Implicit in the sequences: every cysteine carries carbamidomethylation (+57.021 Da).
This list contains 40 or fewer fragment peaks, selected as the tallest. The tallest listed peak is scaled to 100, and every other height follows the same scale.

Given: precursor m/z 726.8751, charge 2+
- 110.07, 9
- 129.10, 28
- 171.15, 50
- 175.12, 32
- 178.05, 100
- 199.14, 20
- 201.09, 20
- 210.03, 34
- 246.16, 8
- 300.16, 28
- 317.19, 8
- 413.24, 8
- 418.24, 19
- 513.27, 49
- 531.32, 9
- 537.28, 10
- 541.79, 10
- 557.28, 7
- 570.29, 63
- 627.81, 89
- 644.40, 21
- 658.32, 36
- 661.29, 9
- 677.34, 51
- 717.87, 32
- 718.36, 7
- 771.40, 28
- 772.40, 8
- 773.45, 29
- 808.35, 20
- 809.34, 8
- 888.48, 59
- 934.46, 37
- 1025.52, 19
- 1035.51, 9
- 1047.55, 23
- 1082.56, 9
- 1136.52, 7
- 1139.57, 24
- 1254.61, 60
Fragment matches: 175.12 is y1 +R; 246.16 is y2 +A; 317.19 is y3 +A; 418.24 is y4 +T; 531.32 is y5 +L; 644.40 is y6 +L; 773.45 is y7 +E; 888.48 is y8 +D; 513.27 is y9^2+ +H; 1082.56 is y10 +G; 541.79 is y10^2+; 1139.57 is y11 +G; 570.29 is y11^2+; 1254.61 is y12 +D; 627.81 is y12^2+; 677.34 is y13^2+ +V; 199.14 is b2 +VV; 809.34 is b8; 1035.51 is b10 +LL; 171.15 is a2; 717.87 is precursor-H2O^2+; 718.36 is precursor-NH3^2+; 110.07 is immonium H
Suggested sequence: VVDGGHDELLTAAR
Reliability: 99%
Other contenders: nothing close
Modified residues: none; Molecular formula: C61H101N19O22; Precursor mass error: -0.8 ppm; Intensity explained: 62%; Cleavages seen: 13 of 13; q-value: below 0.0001; Taxon: Amycolatopsis mediterranei

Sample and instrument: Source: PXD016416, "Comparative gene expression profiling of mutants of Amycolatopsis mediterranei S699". The sample was taken from Amycolatopsis mediterranei S699. The sample: material: cells. Cleaved with trypsin. Instrument = Q Exactive.